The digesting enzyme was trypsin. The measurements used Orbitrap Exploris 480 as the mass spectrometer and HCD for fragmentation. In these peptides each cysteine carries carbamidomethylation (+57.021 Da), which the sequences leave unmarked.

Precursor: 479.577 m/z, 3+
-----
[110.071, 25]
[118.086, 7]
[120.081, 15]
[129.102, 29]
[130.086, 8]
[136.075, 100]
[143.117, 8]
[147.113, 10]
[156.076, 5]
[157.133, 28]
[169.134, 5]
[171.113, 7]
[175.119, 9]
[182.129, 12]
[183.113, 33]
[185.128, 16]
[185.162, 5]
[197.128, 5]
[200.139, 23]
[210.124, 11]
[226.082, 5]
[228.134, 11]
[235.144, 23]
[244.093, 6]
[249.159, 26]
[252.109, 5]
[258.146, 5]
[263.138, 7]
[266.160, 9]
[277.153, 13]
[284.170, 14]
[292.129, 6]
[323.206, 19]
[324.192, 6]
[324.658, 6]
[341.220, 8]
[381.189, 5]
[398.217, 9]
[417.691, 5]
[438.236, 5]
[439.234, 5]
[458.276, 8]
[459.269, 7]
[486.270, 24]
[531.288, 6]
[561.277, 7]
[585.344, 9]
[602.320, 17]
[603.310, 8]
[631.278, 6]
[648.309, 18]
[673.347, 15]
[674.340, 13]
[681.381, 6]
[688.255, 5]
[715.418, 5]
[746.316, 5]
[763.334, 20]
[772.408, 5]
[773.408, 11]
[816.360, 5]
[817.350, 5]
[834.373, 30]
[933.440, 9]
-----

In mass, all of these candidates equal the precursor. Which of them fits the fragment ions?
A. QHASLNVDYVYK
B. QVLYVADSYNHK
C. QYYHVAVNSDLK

B; QVLYVADSYNHK. Ion matches (b and y): 1 for A, 12 for B and 2 for C.

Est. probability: 0.99
Matched peaks:
immonium H 110.07
y1-H2O 129.10
y1-NH3 130.09
immonium Y 136.08
internal VA-CO 143.12
y1 147.11
internal VA 171.11
a2 200.14
b2-H2O 210.12
b2 228.13
internal YV-CO 235.14
internal LY-CO 249.16
internal NH 252.11
internal YV 263.14
y2-H2O 266.16
internal LY 277.15
y2 284.17
b3-H2O 323.21
b3-NH3 324.19
y5++ 324.66
b3 341.22
y3-NH3 381.19
y3 398.22
y7++ 417.69
b4-H2O 486.27
y4 561.28
b5-H2O 585.34
y5-NH3 631.28
y5 648.31
y6-NH3 746.32
y6 763.33
y7-H2O 816.36
y7-NH3 817.35
y7 834.37
y8 933.44